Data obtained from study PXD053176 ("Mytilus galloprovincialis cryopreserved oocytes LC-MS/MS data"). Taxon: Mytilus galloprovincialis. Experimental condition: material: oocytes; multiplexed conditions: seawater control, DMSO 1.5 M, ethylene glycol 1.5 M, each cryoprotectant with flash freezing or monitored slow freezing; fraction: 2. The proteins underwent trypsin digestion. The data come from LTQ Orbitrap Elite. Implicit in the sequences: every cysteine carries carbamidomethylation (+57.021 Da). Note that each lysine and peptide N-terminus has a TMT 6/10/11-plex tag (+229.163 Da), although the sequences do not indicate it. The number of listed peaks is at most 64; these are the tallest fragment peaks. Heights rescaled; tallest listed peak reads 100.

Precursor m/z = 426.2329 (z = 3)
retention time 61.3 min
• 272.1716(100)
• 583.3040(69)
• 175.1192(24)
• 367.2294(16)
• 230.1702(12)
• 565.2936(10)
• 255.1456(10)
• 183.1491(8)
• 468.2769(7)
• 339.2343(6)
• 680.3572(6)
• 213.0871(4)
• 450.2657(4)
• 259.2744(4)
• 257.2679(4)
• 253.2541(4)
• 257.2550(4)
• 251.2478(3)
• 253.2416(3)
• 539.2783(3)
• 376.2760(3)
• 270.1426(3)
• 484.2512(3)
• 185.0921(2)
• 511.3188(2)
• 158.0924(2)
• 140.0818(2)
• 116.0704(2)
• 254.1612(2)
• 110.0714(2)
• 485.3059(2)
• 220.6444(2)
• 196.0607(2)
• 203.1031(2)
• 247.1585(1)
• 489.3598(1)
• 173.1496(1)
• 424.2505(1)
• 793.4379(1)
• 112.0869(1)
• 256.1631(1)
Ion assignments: 175.1192 [y1] | 272.1716 [y2] | 484.2512 [y4] | 367.2294 [b1] | 468.2769 [b2] | 583.3040 [b3] | 680.3572 [b4] | 793.4379 [b5] | 158.0924 [y1-NH3] | 254.1612 [y2-H2O] | 255.1456 [y2-NH3] | 450.2657 [b2-H2O] | 565.2936 [b3-H2O] | 339.2343 [a1] | 185.0921 [int(DP-CO)] | 213.0871 [int(DP)] | 110.0714 [imm H] | 112.0869 [imm R-NH3] | 230.1702 [cleaved tag]
Best candidate: HTDPIPDPR
P(correct): 0.99
PTMs: only the fixed ones
Calculated monoisotopic mass: 1275.6774 Da
Precursor error: -0.4 ppm
Explained intensity: 83%
Cleavages seen: 7 of 8
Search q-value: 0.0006
Organism: Mytilus galloprovincialis
Measured neutral mass: 1275.677 Da
Residues the ladder does not order: P6-D7